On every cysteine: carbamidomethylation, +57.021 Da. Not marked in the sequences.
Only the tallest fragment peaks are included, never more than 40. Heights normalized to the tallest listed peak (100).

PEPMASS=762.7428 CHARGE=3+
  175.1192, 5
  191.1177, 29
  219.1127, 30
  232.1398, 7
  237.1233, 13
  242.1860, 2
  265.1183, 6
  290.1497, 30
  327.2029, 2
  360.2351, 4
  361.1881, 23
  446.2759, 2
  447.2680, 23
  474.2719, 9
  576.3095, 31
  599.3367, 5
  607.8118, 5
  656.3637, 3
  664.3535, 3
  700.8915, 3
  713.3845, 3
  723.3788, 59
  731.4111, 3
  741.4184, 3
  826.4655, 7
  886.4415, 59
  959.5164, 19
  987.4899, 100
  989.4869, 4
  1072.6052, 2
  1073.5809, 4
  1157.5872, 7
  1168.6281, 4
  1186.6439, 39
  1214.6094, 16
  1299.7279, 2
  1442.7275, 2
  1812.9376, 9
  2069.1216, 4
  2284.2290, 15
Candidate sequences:
* AFAALKELDLGGITYFESKGR (0.99)
Monoisotopic mass: 2285.2056 Da; Intensity explained: 92%; Protein match: Nitrogen regulatory protein P-II (NVIE_014550, A0A060HQ70); Precursor neutral mass: 2285.207 Da; Stretches of unproven order: A1-F2, K6-E7
Peak labels:
  175.1192, 5 y1
  191.1177, 29 a2
  219.1127, 30 b2
  232.1398, 7 y2
  237.1233, 13 int TY-CO
  242.1860, 2 int LK
  265.1183, 6 int TY
  290.1497, 30 b3
  327.2029, 2 ?
  360.2351, 4 y3
  361.1881, 23 b4
  446.2759, 2 a5
  447.2680, 23 y4
  474.2719, 9 b5
  576.3095, 31 y5
  599.3367, 5 ?
  607.8118, 5 y11 2+
  656.3637, 3 ?
  664.3535, 3 y12 2+
  700.8915, 3 b14 2+
  713.3845, 3 ?
  723.3788, 59 y6
  731.4111, 3 b7
  741.4184, 3 ?
  826.4655, 7 ?
  886.4415, 59 y7
  959.5164, 19 b9
  987.4899, 100 y8
  989.4869, 4 ?
  1072.6052, 2 b10
  1073.5809, 4 ?
  1157.5872, 7 y10
  1168.6281, 4 b12-H2O
  1186.6439, 39 b12
  1214.6094, 16 y11
  1299.7279, 2 b13
  1442.7275, 2 y13
  1812.9376, 9 y16
  2069.1216, 4 ?
  2284.2290, 15 ?

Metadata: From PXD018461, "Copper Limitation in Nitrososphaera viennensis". organism=Nitrososphaera viennensis EN76. Sample conditions: strain: EN76; material: cells; treatment: copper limitation (TETA chelator); time: 13 days; extract: TRIzol protein extract. The peptides come from proteins digested with trypsin. Data acquired on Q Exactive Plus. The software merged each recognised isotope cluster into one peak at charge 1.